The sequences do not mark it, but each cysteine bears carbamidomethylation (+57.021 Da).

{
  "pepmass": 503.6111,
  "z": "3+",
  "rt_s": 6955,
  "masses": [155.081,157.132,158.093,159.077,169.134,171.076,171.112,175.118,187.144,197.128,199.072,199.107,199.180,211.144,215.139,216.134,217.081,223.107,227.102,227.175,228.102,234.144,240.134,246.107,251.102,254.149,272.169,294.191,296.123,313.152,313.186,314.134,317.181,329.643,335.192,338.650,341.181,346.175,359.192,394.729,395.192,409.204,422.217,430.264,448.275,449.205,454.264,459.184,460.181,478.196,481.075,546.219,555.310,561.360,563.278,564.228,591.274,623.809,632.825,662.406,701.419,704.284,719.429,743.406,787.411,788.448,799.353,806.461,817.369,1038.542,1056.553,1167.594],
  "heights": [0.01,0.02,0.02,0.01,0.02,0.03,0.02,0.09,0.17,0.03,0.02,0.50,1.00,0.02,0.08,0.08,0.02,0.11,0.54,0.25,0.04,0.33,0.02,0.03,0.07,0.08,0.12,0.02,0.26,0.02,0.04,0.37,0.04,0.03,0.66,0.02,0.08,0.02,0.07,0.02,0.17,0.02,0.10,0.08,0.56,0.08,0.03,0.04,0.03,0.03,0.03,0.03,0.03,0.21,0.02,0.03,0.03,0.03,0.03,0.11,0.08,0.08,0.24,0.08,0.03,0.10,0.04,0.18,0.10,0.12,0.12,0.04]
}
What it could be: {"LLPESYSGTLITSK": 0.99}
Modified residues: none | Intensity explained: 80% | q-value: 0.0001 | Protein match: Probable outer membrane protein (PA2760, Q9I083) | Position in protein: 152-165 | Observed mass: 1507.811 Da | Order taken from the database: P3-E4, S5-Y6, S13-K14
Interpreted peaks: {"internal GT": 159.08, "internal TL-CO": 187.14, "internal TL-H2O": 197.13, "internal ES-H2O": 199.07, "internal PE-CO": 199.11, "a2": 199.18, "internal LP": 211.14, "internal TL": 215.14, "y2-H2O": 216.13, "internal ES": 217.08, "internal SY-CO": 223.11, "internal PE": 227.10, "b2": 227.18, "internal PE isotope": 228.10, "y2": 234.14, "internal SGT": 246.11, "internal SY": 251.10, "internal PES-H2O": 296.12, "internal PES": 314.13, "y3-H2O": 317.18, "y3": 335.19, "internal SGTL": 359.19, "y8-H2O++": 394.73, "y4-H2O": 430.26, "y4": 448.28, "y5": 561.36, "internal PESYS": 564.23, "y12-H2O++": 632.83, "y6": 662.41, "y7-H2O": 701.42, "y7": 719.43, "y8-H2O": 788.45, "y8": 806.46, "y10-H2O": 1038.54, "y10": 1056.55, "y11-H2O": 1167.59}

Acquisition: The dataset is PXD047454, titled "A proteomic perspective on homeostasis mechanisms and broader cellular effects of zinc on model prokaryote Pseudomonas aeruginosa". The sample analysed here came from Pseudomonas aeruginosa PAO1. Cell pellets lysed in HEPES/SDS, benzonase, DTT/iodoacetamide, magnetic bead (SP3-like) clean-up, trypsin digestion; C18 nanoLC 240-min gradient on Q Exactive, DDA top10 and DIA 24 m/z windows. Sample conditions: material: cells; medium: M9 minimal medium; time: 16 h (mid-log phase). Proteins were digested with trypsin. Source instrument: Q Exactive.